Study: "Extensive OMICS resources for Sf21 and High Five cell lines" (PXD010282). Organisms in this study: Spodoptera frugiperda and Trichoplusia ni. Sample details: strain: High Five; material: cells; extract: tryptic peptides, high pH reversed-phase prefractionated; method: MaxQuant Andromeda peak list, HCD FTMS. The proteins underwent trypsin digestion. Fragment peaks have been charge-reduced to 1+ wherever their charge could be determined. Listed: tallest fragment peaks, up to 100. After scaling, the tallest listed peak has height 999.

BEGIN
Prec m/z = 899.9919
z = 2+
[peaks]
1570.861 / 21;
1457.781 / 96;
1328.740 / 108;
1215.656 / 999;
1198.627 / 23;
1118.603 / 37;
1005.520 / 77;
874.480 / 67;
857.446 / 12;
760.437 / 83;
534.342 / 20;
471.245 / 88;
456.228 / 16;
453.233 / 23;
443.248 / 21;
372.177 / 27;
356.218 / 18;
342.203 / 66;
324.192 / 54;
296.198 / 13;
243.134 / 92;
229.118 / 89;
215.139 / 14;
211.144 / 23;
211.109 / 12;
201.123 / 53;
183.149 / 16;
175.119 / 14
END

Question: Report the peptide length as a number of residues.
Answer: The peptide is 15 residues long.

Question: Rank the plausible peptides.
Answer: EVIELPLMNPELFVR
Confidence: 99%

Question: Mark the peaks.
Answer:
175.12,y1
534.34,y4
760.44,y6
874.48,y7
1005.52,y8
1118.60,y9
1215.66,y10
1328.74,y11
1457.78,y12
1570.86,y13
229.12,b2
342.20,b3
471.25,b4
857.45,y7-NH3
1198.63,y10-NH3
211.11,b2-H2O
324.19,b3-H2O
453.23,b4-H2O
201.12,a2
443.25,a4
183.15,internal-LP-CO
211.14,internal-LP
215.14,internal-IE-CO
243.13,internal-IE
356.22,internal-IEL
456.23,internal-PLMN

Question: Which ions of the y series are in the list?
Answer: y1, y4, y6, y7, y8, y9, y10, y11, y12 and y13.